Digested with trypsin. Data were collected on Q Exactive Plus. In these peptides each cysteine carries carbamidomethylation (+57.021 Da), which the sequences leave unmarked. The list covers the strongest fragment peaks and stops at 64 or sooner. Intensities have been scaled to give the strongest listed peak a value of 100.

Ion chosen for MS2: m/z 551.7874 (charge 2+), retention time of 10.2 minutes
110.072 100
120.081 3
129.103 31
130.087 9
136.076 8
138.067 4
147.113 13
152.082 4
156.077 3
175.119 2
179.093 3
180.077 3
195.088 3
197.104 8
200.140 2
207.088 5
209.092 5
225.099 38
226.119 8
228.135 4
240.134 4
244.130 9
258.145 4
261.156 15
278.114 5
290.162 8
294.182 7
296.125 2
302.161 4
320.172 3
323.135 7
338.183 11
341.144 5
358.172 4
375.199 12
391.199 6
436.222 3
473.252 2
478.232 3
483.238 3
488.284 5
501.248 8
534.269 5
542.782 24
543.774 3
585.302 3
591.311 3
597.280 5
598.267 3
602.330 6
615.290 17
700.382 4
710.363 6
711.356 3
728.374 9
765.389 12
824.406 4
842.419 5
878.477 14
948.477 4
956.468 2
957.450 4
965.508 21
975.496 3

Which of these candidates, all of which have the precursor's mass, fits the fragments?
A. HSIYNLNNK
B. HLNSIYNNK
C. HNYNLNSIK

Choose A, HSIYNLNNK.

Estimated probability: 0.99
Fragment assignments:
| m/z | ion |
|---|---|
| 147.113 | y1+ |
| 261.156 | y2+ |
| 375.199 | y3+ |
| 488.284 | y4+ |
| 602.330 | y5+ |
| 765.389 | y6+ |
| 878.477 | y7+ |
| 965.508 | y8+ |
| 225.099 | b2+ |
| 338.183 | b3+ |
| 501.248 | b4+ |
| 615.290 | b5+ |
| 728.374 | b6+ |
| 842.419 | b7+ |
| 956.468 | b8+ |
| 129.103 | y1-H2O+ |
| 130.087 | y1-NH3+ |
| 244.130 | y2-NH3+ |
| 358.172 | y3-NH3+ |
| 585.302 | y5-NH3+ |
| 948.477 | y8-NH3+ |
| 207.088 | b2-H2O+ |
| 320.172 | b3-H2O+ |
| 483.238 | b4-H2O+ |
| 597.280 | b5-H2O+ |
| 598.267 | b5-NH3+ |
| 710.363 | b6-H2O+ |
| 824.406 | b7-H2O+ |
| 197.104 | a2+ |
| 473.252 | a4+ |
| 700.382 | a6+ |
| 542.782 | precursor-H2O++ |
| 200.140 | internal-NL-CO |
| 228.135 | internal-NL |
| 278.114 | internal-YN |
| 391.199 | internal-IYN |
| 478.232 | internal-SIYN |
| 110.072 | imm(H) |
| 136.076 | imm(Y) |